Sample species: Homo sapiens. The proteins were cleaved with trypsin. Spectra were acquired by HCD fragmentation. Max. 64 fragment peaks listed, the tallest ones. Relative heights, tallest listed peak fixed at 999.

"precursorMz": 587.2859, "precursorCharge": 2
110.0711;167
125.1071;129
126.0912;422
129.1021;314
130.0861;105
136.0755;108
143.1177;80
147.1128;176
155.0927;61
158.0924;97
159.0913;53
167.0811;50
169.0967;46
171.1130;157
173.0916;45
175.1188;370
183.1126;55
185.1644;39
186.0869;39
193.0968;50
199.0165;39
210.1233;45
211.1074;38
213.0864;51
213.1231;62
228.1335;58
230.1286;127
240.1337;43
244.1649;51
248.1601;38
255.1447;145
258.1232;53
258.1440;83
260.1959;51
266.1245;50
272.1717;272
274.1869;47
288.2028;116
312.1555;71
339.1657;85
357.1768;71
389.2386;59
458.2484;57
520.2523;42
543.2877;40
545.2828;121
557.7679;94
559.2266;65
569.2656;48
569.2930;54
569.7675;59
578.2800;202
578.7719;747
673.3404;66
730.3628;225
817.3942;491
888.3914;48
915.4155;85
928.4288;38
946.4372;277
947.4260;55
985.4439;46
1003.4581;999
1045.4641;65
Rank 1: [Acetyl]-KGESGQSWPR (confidence 99%)
Modified residues: acetylation on the N-terminus
Chemical formula: C50H76N16O17
Explained intensity: 59%
Bond coverage: 9 of 9
From protein: Prostaglandin E synthase 3 (PTGES3, Q15185)
Organism: Homo sapiens
Residues whose order the peaks leave open: none
Assigned peaks: 1003.4581 y9 | 578.7719 p-NH3^2 | 817.3942 y7 | 175.1188 y1 | 946.4372 y8 | 272.1717 y2 | 730.3628 y6 | 578.2800 p-H2O^2 | 171.1130 b1 | 255.1447 y2-NH3 | 545.2828 y4 | 158.0924 y1-NH3 | 339.1657 b3-H2O | 143.1177 a1 | 357.1768 b3 | 673.3404 y5 | 228.1335 b2 | 458.2484 y3 | 159.0913 imm W | 985.4439 y9-H2O | 210.1233 b2-H2O | 186.0869 internal-GQ | 928.4288 y8-H2O | 211.1074 b2-NH3